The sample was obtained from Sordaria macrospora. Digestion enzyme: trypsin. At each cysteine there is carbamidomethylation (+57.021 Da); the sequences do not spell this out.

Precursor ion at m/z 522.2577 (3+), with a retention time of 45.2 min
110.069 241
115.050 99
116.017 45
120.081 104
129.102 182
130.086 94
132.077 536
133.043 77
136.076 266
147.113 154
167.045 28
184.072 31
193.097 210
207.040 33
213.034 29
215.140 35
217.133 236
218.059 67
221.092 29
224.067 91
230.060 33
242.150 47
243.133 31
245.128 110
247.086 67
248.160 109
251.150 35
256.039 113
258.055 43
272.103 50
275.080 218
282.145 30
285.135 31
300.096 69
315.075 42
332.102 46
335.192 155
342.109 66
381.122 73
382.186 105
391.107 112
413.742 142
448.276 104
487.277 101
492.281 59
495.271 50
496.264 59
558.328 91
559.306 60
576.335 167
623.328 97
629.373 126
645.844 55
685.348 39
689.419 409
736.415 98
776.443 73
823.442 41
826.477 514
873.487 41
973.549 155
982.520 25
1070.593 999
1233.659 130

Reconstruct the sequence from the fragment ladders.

Charge 3+ and m/z 522.2577 put the neutral mass of the precursor at 1563.751 Da.

y series from the C-terminal end, starting value H2O + H+ (19.018):
y1 147.113: +128.095 = K
y2 248.160: +101.047 = T
y3 335.192: +87.032 = S
y4 448.276: +113.084 = L/I
y5 576.335: +128.059 = Q
y6 689.419: +113.084 = L/I
y7 826.477: +137.058 = H
y8 973.549: +147.072 = F
y9 1070.593: +97.044 = P
y10 1233.659: +163.066 = Y
Remainder from the last y ion to MH+: 331.10 = an unread stretch

b fragments, read from the N-terminus, starting with one proton (1.007):
b2 275.080: +274.073 = possibly C(+57.02) + N
b3 332.102: +57.022 = G

So far the sequence reads {274.073}GYPFHLQLSTK, with masses in place of the unread parts. Each L may be isoleucine.

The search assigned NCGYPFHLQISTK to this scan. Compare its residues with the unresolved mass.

NC[Carbamidomethyl] weighs 274.074, for the gap of 274.073.
The peptide's calculated mass is 1563.750 Da.

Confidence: near certain
What each peak is:
mz,ion
110.069,H immonium
120.081,F immonium
129.102,y1-H2O
130.086,y1-NH3
133.043,C(cam) immonium
136.076,Y immonium
147.113,y1
193.097,internal GY-CO
217.133,internal PF-CO
218.059,internal CG
221.092,internal GY
242.150,internal LQ
245.128,internal PF
247.086,a2
248.160,y2
251.150,internal HL
258.055,b2-NH3
275.080,b2
285.135,internal FH
315.075,b3-NH3
332.102,b3
335.192,y3
381.122,internal CGY
382.186,internal PFH
413.742,y7²⁺
448.276,y4
487.277,y8²⁺
495.271,internal PFHL
558.328,y5-H2O
559.306,y5-NH3
576.335,y5
623.328,internal PFHLQ
645.844,y11²⁺
689.419,y6
736.415,internal PFHLQI
826.477,y7
973.549,y8
1070.593,y9
1233.659,y10